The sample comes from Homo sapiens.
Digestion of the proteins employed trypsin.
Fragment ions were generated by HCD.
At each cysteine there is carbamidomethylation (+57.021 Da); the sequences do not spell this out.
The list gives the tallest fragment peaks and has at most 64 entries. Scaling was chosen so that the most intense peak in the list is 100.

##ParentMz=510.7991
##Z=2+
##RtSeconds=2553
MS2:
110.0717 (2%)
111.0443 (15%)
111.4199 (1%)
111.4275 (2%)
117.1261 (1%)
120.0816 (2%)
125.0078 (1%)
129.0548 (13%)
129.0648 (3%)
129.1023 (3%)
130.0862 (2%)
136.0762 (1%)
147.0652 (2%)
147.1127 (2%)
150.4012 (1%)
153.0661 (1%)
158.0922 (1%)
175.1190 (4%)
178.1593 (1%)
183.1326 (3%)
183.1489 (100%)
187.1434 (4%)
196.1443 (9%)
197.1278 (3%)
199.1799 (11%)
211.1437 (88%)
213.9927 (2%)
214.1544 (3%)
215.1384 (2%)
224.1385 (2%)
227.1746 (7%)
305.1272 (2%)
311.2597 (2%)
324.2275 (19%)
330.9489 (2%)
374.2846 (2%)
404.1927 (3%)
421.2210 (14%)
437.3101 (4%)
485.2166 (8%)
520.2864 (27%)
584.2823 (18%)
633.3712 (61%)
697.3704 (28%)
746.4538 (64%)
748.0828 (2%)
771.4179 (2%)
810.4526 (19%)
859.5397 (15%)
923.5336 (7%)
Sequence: PLILVYM(+15.99)R [99%]
Modified residues: oxidation on M7
Chemical formula: C48H81N11O11S
Monoisotopic mass: 1019.5838 Da
Error: -0.1 ppm
Protein: Deubiquitinase OTUD6B (OTUD6B, Q8N6M0)
Protein's organism: Homo sapiens
Observed mass: 1019.584 Da
Order taken from the database: Y6-M7
Matched peaks: a2 (183.1489); b2 (211.1437); y6-CH4SO (746.4538); y5-CH4SO (633.3712); y5 (697.3704); y4-CH4SO (520.2864); b3 (324.2275); y6 (810.4526); y4 (584.2823); y7-CH4SO (859.5397); y3-CH4SO (421.2210); internal LI-CO (199.1799); y3 (485.2166); internal LI (227.1746); y7 (923.5336); b4 (437.3101); y1 (175.1190); y2-NH3 (305.1272); imm(Y) (136.0762); y1-NH3 (158.0922)